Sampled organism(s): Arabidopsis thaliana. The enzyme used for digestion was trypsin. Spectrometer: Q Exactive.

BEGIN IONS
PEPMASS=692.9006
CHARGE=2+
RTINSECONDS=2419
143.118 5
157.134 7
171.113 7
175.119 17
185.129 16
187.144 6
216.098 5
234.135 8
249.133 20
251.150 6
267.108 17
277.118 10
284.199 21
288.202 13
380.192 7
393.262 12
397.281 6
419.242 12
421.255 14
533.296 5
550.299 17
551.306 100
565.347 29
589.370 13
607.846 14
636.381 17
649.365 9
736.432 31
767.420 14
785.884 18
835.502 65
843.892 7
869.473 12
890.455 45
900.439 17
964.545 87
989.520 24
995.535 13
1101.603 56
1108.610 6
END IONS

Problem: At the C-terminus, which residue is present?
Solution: Arginine (R)

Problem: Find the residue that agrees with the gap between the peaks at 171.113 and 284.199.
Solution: The two peaks differ by 113.086; this matches leucine or isoleucine (L/I), residue mass 113.084.

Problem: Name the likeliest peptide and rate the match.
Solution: GLIHEVFTTVLR
Match probability: 0.99

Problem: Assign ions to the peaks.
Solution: a2 143.118; b2 171.113; y1 175.119; int IH 251.150; int HE 267.108; b3 284.199; y2 288.202; int IHE 380.192; a4 393.262; b4 421.255; b5 550.299; y9++ 551.306; y5 589.370; y10++ 607.846; b6 649.365; y6 736.432; y7 835.502; y8 964.545; y9 1101.603

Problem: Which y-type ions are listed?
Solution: y1, y2, y5, y6, y7, y8, y9 and y10.

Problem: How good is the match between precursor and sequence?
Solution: The error is -0.6 ppm, given a calculated m/z of 692.9010.

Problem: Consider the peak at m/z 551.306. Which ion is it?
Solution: m/z 551.306 is y9++: the last 9 residues (HEVFTTVLR), charge 2+.